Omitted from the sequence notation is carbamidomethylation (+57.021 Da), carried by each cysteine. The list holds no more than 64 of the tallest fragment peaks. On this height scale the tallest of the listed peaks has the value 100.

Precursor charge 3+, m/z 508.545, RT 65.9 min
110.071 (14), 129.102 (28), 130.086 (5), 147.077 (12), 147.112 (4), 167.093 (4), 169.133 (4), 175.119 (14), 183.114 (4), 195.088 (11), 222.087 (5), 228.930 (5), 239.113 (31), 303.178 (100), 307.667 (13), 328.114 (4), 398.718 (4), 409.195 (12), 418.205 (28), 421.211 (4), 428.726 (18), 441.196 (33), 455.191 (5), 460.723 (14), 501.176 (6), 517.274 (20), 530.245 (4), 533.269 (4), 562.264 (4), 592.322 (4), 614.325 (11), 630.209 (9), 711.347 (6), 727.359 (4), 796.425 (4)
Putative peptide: THM[Oxidation]DELS[Phospho]PVDQR
How sure: 0.99
Molecular formula: C58H95N18O26PS; Calculated mass: 1522.6123 Da; Backbone bonds with an ion: 7 of 11; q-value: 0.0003
Peak labels: 110.07 (immonium H) | 175.12 (y1) | 239.11 (b2) | 303.18 (y2) | 307.67 (y5(2+)) | 398.72 (y7-H3PO4(2+)) | 418.21 (y3) | 455.19 (b8-H3PO4(2+)) | 501.18 (b4) | 517.27 (y4) | 614.33 (y5) | 796.43 (y7-H3PO4)

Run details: The origin of the sample is Caenorhabditis elegans. Conditions of this sample: material: whole animals, neuronal proteins labelled by TurboID; genotype: pan-neuronal pkc-1(A160E) gain of function; pan-neuronal TurboID; time: young adult; extract: streptavidin-enriched proteins, phosphopeptides. Enzyme: trypsin. Setup: Q Exactive HF, HCD.